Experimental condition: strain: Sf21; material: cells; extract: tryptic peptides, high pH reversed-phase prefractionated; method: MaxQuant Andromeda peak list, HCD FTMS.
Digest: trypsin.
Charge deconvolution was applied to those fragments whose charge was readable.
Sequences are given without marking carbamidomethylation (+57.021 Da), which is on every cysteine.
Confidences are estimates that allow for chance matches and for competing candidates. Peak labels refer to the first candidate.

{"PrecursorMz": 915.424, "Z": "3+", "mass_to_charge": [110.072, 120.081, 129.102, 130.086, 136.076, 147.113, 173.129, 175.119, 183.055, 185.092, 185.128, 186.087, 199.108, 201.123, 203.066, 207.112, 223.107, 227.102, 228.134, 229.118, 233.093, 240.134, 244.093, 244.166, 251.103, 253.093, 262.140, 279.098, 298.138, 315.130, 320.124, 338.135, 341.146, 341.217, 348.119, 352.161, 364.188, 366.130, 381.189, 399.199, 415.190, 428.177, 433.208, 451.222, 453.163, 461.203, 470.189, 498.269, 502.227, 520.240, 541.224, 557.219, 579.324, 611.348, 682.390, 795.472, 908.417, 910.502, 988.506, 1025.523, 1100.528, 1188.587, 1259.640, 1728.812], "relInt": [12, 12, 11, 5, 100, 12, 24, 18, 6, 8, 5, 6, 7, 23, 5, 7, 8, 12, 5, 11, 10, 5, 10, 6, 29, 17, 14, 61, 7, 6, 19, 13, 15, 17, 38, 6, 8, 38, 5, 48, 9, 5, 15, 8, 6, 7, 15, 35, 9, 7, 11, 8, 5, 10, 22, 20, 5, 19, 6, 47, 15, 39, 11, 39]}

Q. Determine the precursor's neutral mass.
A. The m/z less the proton mass (1.00728), all multiplied by 3, is 2743.250 Da.

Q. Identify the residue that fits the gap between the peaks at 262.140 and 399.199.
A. The step is 137.059; histidine (H) has residue mass 137.059 and matches it.

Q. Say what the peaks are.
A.
ion	m/z
y1 +K	147.113
y2 +D	262.140
y3 +H	399.199
y4 +V	498.269
y5 +I	611.348
y6 +A	682.390
y7 +I	795.472
y8 +D	910.502
y9 +N(+0.98)	1025.523
y10 +Y	1188.587
y11 +A	1259.640
y15	1728.812
y16^2+ +S	908.417
b2 +YD	279.098
b3 +S	366.130
y1-18	129.102
y1-17	130.086
y3-18	381.189
b3-18	348.119
b4-18	461.203
a2	251.103
a3	338.135
int. SI-28	173.129
int. SP	185.092
int. IA	185.128
int. PE-28	199.108
int. SI	201.123
int. DS	203.066
int. PE	227.102
int. DI	229.118
int. EN	244.093
int. HD	253.093
int. NEA	315.130
int. PEN	341.146
int. VHD	352.161
int. SYL	364.188
int. SPEN	428.177
int. ISSY	451.222
int. PENE	470.189
int. PENEA	541.224
H immonium	110.072
Y immonium	136.076

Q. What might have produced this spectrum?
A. YDSISSYLSPENEAYN(+0.98)DIAIVHDK
Estimated confidence: secure